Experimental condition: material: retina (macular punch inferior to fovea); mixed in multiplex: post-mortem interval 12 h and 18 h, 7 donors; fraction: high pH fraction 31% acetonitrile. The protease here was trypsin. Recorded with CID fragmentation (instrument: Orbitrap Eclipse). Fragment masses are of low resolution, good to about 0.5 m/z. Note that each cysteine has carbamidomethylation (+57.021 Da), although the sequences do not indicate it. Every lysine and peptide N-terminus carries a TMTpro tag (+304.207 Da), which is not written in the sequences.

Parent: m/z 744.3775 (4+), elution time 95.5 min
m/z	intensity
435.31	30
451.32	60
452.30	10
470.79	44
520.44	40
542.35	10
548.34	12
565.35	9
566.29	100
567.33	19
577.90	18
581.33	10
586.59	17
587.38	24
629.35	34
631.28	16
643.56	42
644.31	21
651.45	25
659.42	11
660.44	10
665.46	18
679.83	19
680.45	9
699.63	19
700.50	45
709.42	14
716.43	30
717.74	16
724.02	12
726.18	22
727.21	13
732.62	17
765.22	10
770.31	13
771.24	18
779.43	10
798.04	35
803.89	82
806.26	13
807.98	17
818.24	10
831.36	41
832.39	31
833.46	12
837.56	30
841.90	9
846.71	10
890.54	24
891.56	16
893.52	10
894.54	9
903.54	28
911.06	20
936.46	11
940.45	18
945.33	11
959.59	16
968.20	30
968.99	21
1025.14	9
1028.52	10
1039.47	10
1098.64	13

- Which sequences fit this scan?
  YLCAGAVDFYNNLENFNVDK
Probability: 99%

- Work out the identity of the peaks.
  [(451.32, "y1"), (452.30, "y1 isotope"), (548.34, "y2-H2O"), (566.29, "y2"), (567.33, "y2 isotope"), (581.33, "b2"), (665.46, "y3"), (779.43, "y4"), (837.56, "y11++"), (903.54, "b13++"), (911.06, "y12++"), (940.45, "b6"), (968.20, "b14++"), (1025.14, "b15++"), (1039.47, "b7"), (1098.64, "b16++")]

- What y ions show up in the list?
  y1, y2, y3, y4, y11 and y12.

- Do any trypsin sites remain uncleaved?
  No missed sites.

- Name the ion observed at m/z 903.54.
  mz=903.54; ion=b13++; description=the first 13 residues (YLCAGAVDFYNNL), charge 2+

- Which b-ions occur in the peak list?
  b2, b6, b7, b13, b14, b15 and b16.